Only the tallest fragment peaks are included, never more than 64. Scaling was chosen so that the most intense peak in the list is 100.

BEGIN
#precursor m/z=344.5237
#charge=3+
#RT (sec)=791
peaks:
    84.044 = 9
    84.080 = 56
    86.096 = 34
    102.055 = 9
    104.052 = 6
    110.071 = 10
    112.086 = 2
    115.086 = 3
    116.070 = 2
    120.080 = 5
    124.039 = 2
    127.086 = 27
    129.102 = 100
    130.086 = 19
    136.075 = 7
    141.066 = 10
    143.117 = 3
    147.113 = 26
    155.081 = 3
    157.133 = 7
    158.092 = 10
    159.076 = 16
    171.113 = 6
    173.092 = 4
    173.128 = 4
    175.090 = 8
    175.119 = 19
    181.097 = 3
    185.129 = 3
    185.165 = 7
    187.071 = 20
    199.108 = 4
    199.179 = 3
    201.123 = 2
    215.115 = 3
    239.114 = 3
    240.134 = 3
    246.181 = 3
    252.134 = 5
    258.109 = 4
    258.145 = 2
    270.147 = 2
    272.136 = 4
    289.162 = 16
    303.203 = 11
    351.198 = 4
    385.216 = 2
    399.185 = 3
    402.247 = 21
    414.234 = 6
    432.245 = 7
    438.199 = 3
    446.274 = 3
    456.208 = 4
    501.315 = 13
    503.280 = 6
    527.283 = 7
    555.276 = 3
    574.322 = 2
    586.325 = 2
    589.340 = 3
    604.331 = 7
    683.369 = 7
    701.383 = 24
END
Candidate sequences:
1. AMKPTAEGVK (0.99)
Monoisotopic mass: 1030.5481 Da
Error: +1.1 ppm
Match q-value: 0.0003
Fragment annotation: 147.113 = y1+, 246.181 = y2+, 303.203 = y3+, 432.245 = y4+, 503.280 = y5+, 604.331 = y6+, 701.383 = y7+, 351.198 = y7++, 129.102 = y1-H2O+, 130.086 = y1-NH3+, 414.234 = y4-H2O+, 586.325 = y6-H2O+, 683.369 = y7-H2O+, 175.090 = a2+, 252.134 = internal PTA-H2O, 258.109 = internal AEG, 270.147 = internal PTA, 399.185 = internal PTAE, 456.208 = internal PTAEG, 555.276 = internal PTAEGV, 84.044 = Imm-E-H2O, 84.080 = Imm-K-NH3, 102.055 = Imm-E, 104.052 = Imm-M

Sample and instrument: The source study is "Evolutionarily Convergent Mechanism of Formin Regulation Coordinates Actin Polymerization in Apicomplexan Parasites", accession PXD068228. Sample: Toxoplasma gondii ME49. The study asks how formin 1 (FRM1) in Toxoplasma gondii is positioned at the parasite apex and regulated during the switch from intracellular replication to motility. Proteins bound to beads, likely co-purifying with FRM1, were identified by mass spectrometry; this revealed a complex with a protein methyltransferase. Proteins were proteolysed with trypsin. Tandem mass spectra were obtained on Orbitrap Eclipse.